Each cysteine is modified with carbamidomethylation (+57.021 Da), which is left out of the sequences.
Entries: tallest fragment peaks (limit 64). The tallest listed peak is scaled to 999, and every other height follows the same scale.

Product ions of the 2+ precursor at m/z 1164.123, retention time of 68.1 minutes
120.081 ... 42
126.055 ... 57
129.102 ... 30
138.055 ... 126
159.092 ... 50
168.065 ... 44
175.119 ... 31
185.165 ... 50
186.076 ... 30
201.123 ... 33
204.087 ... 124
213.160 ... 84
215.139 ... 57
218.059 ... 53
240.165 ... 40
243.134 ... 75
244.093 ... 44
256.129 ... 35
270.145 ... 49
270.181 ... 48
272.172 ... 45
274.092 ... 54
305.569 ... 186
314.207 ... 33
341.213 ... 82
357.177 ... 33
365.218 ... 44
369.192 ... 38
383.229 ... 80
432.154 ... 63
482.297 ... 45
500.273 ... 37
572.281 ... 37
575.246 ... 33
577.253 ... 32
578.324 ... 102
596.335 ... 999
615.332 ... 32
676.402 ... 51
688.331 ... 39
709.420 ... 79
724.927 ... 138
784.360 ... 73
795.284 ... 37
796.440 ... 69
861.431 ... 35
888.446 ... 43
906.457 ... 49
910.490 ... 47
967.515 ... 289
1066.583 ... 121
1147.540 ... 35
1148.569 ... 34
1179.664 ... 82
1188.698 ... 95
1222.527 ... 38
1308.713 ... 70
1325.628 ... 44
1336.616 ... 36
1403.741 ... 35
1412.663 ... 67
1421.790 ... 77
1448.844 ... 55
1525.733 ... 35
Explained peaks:
  185.165 a2
  201.123 internal SL
  213.160 b2
  215.139 internal LT
  240.165 y2
  243.134 internal LE
  244.093 internal DQ
  256.129 internal PGT
  270.181 internal LVG
  314.207 b3
  341.213 y3
  357.177 internal PGTT
  383.229 b4-H2O
  482.297 b5-H2O
  578.324 y6-H2O
  596.335 y6
  615.332 b6
  709.420 y7
  888.446 b8-H2O
  906.457 b8
  910.490 y9
  967.515 y10
  1066.583 y11
  1148.569 b10
  1179.664 y12
  1308.713 y13
  1421.790 y14
Proposed sequence: VLTSVDQYLELVGNSLPGTTSK(+6) (almost certain, 99%)
Monoisotopic mass: 2326.2363 Da; Matched intensity: 57%; Bonds covered: 13 of 21; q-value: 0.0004; Species: Mus musculus; Observed mass: 2326.231 Da

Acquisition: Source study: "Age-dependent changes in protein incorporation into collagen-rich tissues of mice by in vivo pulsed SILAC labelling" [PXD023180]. Source organism: Mus musculus. Sample conditions: treatment: pulsed SILAC heavy lysine diet. Proteins were proteolysed with trypsin. The data were collected using HCD fragmentation.